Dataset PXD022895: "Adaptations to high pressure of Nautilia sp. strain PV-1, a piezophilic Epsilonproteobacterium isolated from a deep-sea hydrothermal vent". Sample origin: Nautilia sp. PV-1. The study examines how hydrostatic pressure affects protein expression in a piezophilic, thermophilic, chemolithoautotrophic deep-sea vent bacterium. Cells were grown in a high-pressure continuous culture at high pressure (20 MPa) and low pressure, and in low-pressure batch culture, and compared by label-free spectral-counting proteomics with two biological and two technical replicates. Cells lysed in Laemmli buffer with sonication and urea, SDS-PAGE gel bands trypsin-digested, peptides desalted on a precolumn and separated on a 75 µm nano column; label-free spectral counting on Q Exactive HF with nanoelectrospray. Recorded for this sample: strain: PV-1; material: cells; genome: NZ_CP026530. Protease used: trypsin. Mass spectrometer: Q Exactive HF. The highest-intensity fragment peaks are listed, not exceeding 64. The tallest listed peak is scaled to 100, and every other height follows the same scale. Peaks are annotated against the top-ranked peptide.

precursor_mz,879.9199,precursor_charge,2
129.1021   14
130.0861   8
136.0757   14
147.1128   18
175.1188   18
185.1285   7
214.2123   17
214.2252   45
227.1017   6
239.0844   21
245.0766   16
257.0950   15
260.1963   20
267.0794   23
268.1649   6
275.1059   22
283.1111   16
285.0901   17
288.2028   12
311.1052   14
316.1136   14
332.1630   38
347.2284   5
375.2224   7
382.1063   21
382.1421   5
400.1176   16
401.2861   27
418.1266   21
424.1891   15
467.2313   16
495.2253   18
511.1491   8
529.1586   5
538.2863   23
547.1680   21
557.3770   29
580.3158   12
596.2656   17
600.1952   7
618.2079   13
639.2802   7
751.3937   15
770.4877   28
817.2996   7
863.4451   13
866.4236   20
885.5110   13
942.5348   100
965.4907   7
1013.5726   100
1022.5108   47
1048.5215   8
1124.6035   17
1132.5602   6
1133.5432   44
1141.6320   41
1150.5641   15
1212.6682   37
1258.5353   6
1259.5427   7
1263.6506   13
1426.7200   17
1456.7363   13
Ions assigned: 175.1188 y(1), 288.2028 y(2), 401.2861 y(3), 557.3770 y(5), 770.4877 y(7), 885.5110 y(8), 942.5348 y(9), 1013.5726 y(10), 1141.6320 y(11), 1212.6682 y(12), 1456.7363 y(14), 418.1266 b(3), 547.1680 b(4), 618.2079 b(5), 817.2996 b(7), 1124.6035 y(11)-NH3, 285.0901 b(2)-H2O, 400.1176 b(3)-H2O, 529.1586 b(4)-H2O, 600.1952 b(5)-H2O, 275.1059 a(2), 245.0766 internal DE, 316.1136 internal DEA
Rank 1: (+26.02)-EM(+15.99)DEAQAGDNVGVLLR
Reliability: fair